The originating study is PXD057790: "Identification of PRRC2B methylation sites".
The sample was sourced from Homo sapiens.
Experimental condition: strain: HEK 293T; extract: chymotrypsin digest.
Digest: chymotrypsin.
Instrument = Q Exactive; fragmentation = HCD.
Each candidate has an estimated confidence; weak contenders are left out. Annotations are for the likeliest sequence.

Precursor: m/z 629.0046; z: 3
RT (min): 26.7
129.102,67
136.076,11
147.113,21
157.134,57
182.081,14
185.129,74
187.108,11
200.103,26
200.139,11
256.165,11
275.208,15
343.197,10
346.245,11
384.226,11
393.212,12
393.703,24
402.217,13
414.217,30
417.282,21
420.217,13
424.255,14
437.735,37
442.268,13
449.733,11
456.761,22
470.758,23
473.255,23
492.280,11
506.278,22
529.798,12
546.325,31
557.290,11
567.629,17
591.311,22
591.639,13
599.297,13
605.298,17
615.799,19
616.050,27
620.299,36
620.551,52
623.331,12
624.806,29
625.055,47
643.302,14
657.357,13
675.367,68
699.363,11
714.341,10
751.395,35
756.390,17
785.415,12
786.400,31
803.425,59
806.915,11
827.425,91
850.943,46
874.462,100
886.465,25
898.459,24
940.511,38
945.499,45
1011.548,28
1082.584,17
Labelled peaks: 129.102 y1-H2O; 147.113 y1; 157.134 a2; 185.129 b2; 200.103 int(AQ); 200.139 int(AK); 256.165 b3; 275.208 y2; 346.245 y3; 384.226 b4; 393.212 y7-H2O 2+; 393.703 y7-NH3 2+; 402.217 y7 2+; 414.217 b8 2+; 417.282 y4; 437.735 y8 2+; 470.758 b9 2+; 473.255 y9 2+; 506.278 b10 2+; 529.798 y10 2+; 546.325 y5; 567.629 y16 3+; 591.311 y17 3+; 623.331 prec-NH3 3+; 657.357 y6-H2O; 675.367 y6; 751.395 y14 2+; 785.415 y7-H2O; 786.400 y7-NH3; 803.425 y7; 806.915 y15-NH3 2+; 827.425 b8; 850.943 y16 2+; 874.462 y8; 886.465 y17 2+; 940.511 b9; 945.499 y9; 1011.548 b10; 1082.584 b11
Top hit: LAAQKEADLAAQEEAAKK - 98%
Mods: none
Chemical formula: C80H137N23O29
Precursor mass error: -1.7 ppm
Backbone bonds with an ion: 14 of 17
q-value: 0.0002
Source protein: Large ribosomal subunit protein uL11m (MRPL11, Q9Y3B7)
Organism: Homo sapiens
Precursor neutral mass: 1883.992 Da